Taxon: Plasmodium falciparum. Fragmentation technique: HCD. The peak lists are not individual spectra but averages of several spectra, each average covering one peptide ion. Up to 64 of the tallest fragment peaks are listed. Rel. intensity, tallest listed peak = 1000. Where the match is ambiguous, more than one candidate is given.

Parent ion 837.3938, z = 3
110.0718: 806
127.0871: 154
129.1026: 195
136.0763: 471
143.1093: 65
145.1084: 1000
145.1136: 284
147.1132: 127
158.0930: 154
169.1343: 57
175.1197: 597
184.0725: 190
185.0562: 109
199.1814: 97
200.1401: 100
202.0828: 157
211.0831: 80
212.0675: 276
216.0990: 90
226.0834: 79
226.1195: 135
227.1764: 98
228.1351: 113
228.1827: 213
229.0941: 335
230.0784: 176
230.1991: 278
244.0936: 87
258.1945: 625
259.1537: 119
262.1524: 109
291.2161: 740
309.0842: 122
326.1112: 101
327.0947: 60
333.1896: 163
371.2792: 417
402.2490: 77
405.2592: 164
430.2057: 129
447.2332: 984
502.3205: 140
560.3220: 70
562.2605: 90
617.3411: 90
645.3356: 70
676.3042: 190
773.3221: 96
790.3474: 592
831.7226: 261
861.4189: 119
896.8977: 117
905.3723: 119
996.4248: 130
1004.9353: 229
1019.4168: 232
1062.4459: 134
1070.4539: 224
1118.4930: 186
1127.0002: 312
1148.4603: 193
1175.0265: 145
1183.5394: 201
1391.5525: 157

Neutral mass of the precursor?
With 1.00728 as the proton mass, (m/z − 1.00728) × 3 = 2509.160 Da.

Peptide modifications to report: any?
Yes, it has an iTRAQ 4-plex tag on the N-terminus and an iTRAQ 4-plex tag on K7.

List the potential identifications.
[+144.1021]-IIMSEEK[+144.1021]NEENDNNDNASR - confident

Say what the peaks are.
mz,ion
175.1197,y1
262.1524,y2
333.1896,y3
447.2332,y4
562.2605,y5
676.3042,y6
790.3474,y7
905.3723,y8
1019.4168,y9
1148.4603,y10
1391.5525,y12
896.8977,y14++
1004.9353,y16++
1070.4539,y17++
1127.0002,y18++
258.1945,b1
371.2792,b2
502.3205,b3
560.3220,b7++
617.3411,b8++
158.0930,y1-NH3
430.2057,y4-NH3
773.3221,y7-NH3
996.4248,y16-NH3++
1118.4930,y18-NH3++
230.1991,a1
831.7226,p-NH3+++
202.0828,int(ND-CO)
216.0990,int(NE-CO)
226.0834,int(NE-H2O)
229.0941,int(NN)
230.0784,int(ND)
244.0936,int(NE)
402.2490,int(EK[+144.1021])
645.3356,int(EEK[+144.1021]N)
145.1084,tag ion

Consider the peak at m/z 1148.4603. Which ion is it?
The peak at m/z 1148.4603 is the ion y10, which here means the last 10 residues (ENDNNDNASR), charge 1+.

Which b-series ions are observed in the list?
b1, b2, b3, b7 and b8.

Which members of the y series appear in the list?
y1, y2, y3, y4, y5, y6, y7, y8, y9, y10, y12, y14, y16, y17 and y18.